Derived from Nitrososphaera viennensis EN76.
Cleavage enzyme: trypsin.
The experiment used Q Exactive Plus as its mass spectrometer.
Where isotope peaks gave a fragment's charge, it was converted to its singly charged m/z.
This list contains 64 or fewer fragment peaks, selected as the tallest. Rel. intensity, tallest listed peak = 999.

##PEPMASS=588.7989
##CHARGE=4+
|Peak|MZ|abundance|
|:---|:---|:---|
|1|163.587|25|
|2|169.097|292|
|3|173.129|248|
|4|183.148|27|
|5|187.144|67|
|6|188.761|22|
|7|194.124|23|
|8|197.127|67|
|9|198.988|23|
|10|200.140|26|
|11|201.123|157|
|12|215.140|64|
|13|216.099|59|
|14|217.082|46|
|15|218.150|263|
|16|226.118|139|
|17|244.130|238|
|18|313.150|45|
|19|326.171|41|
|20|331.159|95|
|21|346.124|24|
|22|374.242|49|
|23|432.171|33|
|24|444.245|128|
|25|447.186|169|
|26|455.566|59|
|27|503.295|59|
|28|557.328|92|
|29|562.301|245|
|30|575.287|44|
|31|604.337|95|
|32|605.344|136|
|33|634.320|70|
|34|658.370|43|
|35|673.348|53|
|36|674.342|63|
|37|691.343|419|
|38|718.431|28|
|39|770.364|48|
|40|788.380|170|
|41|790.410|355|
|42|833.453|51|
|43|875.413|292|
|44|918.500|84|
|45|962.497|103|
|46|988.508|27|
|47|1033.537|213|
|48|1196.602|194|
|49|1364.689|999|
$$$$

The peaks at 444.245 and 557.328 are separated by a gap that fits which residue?
gap=113.083; residue=leucine or isoleucine (L/I); residue mass=113.084

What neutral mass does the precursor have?
Take the m/z, subtract 1.00728, multiply what remains by 4, and you get 2351.166 Da.

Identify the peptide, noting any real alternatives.
1) LSDKITNTDPAYDKVEGMGVAK (prob. 99%)

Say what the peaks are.
169.097 is int. PA; 173.129 is a2; 187.144 is int. IT-CO; 197.127 is int. IT-H2O; 200.140 is y2-H2O; 201.123 is b2; 215.140 is int. IT; 216.099 is int. TN; 217.082 is int. TD; 218.150 is y2; 244.130 is int. DK; 313.150 is int. SDK-H2O; 331.159 is int. SDK; 374.242 is y4; 432.171 is int. TNTD; 444.245 is b4; 447.186 is int. DPAY; 455.566 is y13 3+; 557.328 is b5; 562.301 is y6; 634.320 is y12 2+; 658.370 is b6; 674.342 is y13-NH3 2+; 691.343 is y7; 790.410 is y8; 918.500 is y9; 1033.537 is y10; 1196.602 is y11; 1364.689 is y13

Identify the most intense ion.
m/z 1364.689 is due to y13, that is, the last 13 residues (PAYDKVEGMGVAK), charge 1+.